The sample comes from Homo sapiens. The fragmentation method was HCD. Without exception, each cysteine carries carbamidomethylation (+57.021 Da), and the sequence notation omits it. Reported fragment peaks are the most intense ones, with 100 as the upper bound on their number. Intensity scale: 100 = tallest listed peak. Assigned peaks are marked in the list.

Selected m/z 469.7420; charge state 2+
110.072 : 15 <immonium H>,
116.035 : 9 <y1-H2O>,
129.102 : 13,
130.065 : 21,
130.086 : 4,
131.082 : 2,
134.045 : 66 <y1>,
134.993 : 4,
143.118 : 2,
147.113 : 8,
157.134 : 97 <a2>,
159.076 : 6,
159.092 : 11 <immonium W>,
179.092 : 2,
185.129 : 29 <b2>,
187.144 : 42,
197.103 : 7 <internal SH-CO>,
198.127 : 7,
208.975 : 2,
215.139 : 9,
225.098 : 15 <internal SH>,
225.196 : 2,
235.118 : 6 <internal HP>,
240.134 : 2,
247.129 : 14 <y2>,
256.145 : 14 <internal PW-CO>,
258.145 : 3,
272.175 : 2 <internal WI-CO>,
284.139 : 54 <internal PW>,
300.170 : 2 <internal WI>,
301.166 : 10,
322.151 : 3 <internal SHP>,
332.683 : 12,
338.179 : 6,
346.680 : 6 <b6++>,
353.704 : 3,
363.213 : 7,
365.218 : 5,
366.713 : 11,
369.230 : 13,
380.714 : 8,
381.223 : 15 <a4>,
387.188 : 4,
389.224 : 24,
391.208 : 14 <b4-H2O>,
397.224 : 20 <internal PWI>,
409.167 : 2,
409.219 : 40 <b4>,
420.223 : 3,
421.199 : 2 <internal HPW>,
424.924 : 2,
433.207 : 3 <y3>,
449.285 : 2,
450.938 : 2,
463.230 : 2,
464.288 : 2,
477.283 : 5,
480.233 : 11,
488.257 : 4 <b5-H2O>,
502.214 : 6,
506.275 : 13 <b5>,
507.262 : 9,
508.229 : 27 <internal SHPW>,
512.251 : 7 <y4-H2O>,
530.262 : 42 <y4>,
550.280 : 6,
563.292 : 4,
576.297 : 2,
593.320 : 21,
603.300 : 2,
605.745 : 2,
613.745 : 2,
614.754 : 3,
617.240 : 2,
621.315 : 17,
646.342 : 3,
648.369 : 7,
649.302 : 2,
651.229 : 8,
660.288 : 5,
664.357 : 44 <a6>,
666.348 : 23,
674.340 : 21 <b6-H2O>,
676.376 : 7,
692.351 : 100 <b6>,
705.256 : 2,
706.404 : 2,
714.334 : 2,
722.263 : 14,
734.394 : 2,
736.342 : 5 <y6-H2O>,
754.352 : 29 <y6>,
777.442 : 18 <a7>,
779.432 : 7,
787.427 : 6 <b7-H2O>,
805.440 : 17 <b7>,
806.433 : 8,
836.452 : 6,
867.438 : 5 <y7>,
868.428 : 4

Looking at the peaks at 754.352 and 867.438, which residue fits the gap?
The separation is 113.086, consistent with leucine or isoleucine (L/I) at residue mass 113.084.

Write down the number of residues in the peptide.
Its length is 8 residues.

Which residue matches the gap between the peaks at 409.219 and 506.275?
The spacing comes out at 97.056. That corresponds to proline (P), residue mass 97.053.

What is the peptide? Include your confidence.
ALSHPWID (99%)

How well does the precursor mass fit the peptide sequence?
The calculated m/z comes out at 469.7402, for an error of +3.9 ppm.

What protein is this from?
Calcium/calmodulin-dependent protein kinase type 1G (CAMK1G, Q96NX5), residues 271 to 278.